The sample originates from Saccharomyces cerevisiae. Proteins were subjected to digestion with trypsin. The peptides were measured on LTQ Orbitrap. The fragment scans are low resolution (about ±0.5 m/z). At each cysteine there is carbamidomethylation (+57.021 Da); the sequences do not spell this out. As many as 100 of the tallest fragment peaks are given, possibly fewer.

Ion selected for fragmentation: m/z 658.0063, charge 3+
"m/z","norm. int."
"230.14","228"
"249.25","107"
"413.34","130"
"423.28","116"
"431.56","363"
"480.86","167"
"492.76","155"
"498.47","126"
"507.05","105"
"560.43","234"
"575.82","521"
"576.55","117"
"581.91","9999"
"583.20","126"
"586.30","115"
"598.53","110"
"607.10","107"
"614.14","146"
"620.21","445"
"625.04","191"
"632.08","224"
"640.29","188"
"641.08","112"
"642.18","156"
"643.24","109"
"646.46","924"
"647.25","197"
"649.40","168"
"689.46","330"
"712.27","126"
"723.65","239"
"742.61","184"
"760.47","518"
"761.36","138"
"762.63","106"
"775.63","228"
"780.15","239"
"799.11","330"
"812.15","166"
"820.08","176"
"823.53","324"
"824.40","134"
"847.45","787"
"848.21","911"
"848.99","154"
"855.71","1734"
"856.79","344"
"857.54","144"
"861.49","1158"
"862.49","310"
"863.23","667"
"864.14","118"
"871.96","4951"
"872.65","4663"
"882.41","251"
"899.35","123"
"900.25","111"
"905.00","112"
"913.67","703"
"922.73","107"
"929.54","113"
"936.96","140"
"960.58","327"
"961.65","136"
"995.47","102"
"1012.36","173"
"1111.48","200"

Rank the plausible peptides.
{"NDPSLDKEIVTAEHYLK": "99%"}

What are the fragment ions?
b2 = 230.14, y4 = 560.43, y15+++ = 581.91, y5 = 689.46, y12++ = 723.65, y6 = 760.47, y6 iso1 = 761.36, b14++ = 775.63, y13++ = 780.15, y14++ = 823.53, b15-H2O++ = 848.21, y7 = 861.49, y7 iso1 = 862.49, y15++ = 871.96, b8-NH3 = 882.41, b16++ = 913.67, y8 = 960.58, y8 iso1 = 961.65, b10 = 1111.48

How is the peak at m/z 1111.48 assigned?
The m/z 1111.48 peak is b10, meaning the first 10 residues (NDPSLDKEIV), charge 1+.